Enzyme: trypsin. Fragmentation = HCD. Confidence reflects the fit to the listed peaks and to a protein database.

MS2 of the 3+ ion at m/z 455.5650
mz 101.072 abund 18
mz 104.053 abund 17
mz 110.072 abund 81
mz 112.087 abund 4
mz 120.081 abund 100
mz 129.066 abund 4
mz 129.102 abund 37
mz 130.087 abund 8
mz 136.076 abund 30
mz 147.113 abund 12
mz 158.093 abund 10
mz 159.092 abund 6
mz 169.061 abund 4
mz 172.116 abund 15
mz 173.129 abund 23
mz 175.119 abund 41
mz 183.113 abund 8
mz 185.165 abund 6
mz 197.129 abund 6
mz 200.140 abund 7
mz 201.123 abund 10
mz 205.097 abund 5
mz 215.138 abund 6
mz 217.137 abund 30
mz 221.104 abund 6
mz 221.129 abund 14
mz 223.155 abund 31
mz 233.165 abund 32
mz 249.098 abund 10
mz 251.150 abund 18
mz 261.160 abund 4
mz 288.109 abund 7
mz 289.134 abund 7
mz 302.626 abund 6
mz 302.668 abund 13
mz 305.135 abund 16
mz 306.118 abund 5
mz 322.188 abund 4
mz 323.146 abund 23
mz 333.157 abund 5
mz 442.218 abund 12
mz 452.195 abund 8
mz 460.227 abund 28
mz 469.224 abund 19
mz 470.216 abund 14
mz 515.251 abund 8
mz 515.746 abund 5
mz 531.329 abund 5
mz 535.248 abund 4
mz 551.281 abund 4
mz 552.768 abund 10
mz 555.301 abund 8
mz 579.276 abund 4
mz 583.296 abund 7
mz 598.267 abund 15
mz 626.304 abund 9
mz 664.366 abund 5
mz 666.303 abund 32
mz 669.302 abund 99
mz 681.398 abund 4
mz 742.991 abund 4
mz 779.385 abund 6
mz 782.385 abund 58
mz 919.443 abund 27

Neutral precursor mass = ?
By the relation M = (m/z − 1.00728) × 3, M is 1363.673 Da.

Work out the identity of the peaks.
175.119 = y1+ | 469.224 = y3+ | 598.267 = y4+ | 669.302 = y5+ | 782.385 = y6+ | 919.443 = y7+ | 460.227 = y7++ | 552.768 = y9++ | 626.304 = y10++ | 261.160 = b2+ | 583.296 = b5+ | 158.093 = y1-NH3+ | 289.134 = y2-NH3+ | 452.195 = y3-NH3+ | 515.251 = y8-H2O++ | 515.746 = y8-NH3++ | 233.165 = a2+ | 555.301 = a5+ | 205.097 = int(FG) | 223.155 = int(HI-CO) | 251.150 = int(HI) | 322.188 = int(HIA) | 323.146 = int(GQH) | 333.157 = int(FGQ) | 470.216 = int(FGQH) | 101.072 = immonium Q | 104.053 = immonium M | 110.072 = immonium H | 112.087 = immonium R-NH3 | 120.081 = immonium F | 136.076 = immonium Y

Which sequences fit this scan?
IFGQHIAEYMR
Probability: 99%

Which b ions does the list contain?
b2 and b5.

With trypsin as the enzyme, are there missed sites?
None were missed.

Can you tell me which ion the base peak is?
Peak m/z 120.081 -> immonium F: the immonium ion of phenylalanine.

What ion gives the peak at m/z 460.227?
m/z 460.227 is assigned as y7++, that is, the last 7 residues (HIAEYMR), charge 2+.